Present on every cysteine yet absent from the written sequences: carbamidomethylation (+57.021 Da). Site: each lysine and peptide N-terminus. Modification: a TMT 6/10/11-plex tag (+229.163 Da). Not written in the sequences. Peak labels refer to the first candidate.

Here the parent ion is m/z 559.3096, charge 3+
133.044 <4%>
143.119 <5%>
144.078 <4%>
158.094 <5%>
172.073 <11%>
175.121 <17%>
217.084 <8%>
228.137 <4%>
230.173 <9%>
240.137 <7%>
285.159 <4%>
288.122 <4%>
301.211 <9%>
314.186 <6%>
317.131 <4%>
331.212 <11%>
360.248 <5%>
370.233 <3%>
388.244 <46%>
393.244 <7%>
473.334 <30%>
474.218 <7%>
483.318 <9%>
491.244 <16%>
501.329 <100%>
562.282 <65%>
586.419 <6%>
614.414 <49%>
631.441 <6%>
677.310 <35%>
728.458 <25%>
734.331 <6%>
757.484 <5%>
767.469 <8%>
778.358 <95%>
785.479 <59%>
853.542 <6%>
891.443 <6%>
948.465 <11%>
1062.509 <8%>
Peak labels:
175.121 → y1 +R
331.212 → y3 +GV
491.244 → y4 +C
562.282 → y5 +A
677.310 → y6 +D
778.358 → y7 +T
891.443 → y8 +I
948.465 → y9 +G
1062.509 → y10 +N
301.211 → b1 +A
388.244 → b2 +S
501.329 → b3 +I
614.414 → b4 +I
728.458 → b5 +N
785.479 → b6 +G
158.094 → y1-NH3
314.186 → y3-NH3
474.218 → y4-NH3
370.233 → b2-H2O
483.318 → b3-H2O
767.469 → b6-H2O
360.248 → a2
473.334 → a3
586.419 → a4
757.484 → a6
144.078 → internal NG-CO
172.073 → internal NG
217.084 → internal TD
228.137 → internal IN
285.159 → internal ING
288.122 → internal TDA
317.131 → internal CGV
133.044 → imm C(cam)
230.173 → cleaved tag
Candidate peptides:
* ASIINGITDACGVR | 99%
Mods: only the fixed ones
Elemental formula: C67[13C]4H123N20[15N]O23S
Calculated mass: 1674.8926 Da
Mass error: +8.6 ppm
Protein: Aldehyde oxidase and xanthine dehydrogenase molybdopterin binding (Dhaf_3146, B8G1B6)
Residues: 878-891
Precursor neutral mass: 1674.907 Da
Residues whose order the peaks leave open: G12-V13

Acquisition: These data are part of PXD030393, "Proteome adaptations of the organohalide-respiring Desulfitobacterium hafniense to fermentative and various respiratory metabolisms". Sample from Desulfitobacterium hafniense DCB-2. Sample details: strain: DCB-2; material: cells; extract: OFF-Gel peptide fraction; fraction: 06. Enzyme: trypsin. Fragmentation was carried out by HCD, with Orbitrap Fusion Lumos as the instrument.